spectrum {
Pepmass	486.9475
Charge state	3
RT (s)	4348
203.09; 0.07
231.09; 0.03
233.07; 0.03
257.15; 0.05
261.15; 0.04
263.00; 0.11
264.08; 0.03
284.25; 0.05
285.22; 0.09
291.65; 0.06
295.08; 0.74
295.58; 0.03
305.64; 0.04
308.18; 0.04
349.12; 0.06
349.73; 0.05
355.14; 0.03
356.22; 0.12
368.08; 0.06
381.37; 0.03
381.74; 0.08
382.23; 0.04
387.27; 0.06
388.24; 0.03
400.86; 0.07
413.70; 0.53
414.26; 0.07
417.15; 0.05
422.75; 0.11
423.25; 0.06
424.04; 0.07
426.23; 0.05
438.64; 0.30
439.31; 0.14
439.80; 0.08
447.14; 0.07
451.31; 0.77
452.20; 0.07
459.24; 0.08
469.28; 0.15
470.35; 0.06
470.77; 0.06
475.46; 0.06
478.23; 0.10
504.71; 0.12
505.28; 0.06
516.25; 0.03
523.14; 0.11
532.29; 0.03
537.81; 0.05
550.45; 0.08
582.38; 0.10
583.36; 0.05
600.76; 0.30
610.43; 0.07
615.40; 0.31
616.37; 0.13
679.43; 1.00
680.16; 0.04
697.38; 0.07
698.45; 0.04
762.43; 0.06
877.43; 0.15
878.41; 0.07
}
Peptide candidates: {"[TMTpro]-GPGVFDMK[TMTpro]": "99%"}
Mods: a TMTpro tag on the N-terminus and a TMTpro tag on K8; Formula: C54[13C]14H109N11[15N]4O17S; Intensity explained: 38%; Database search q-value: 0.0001; Source protein: Putative peptidase (KY5_7738, A0A291QML6); Residues: 105-112; Order taken from the database: G1-P2
Annotated peaks: y1+ (451.31); y4-H2O++ (413.70); b4+ (615.40); b6+ (877.43); b6++ (439.31); b4+ isotope (616.37); b7++ (504.71); y4++ (422.75); y2+ (582.38); b5++ (381.74); b2+ (459.24); y1+ isotope (452.20); y3+ (697.38); b6+ isotope (878.41); b5+ (762.43); y2+ isotope (583.36); b4++ (308.18); y3+ isotope (698.45); b3+ (516.25)

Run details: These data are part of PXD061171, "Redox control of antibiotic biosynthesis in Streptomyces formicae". Organism of origin: Streptomyces formicae. Digestion: trypsin. The measurements used Orbitrap Eclipse as the mass spectrometer and CID for fragmentation. The fragment scans are low resolution (about ±0.5 m/z).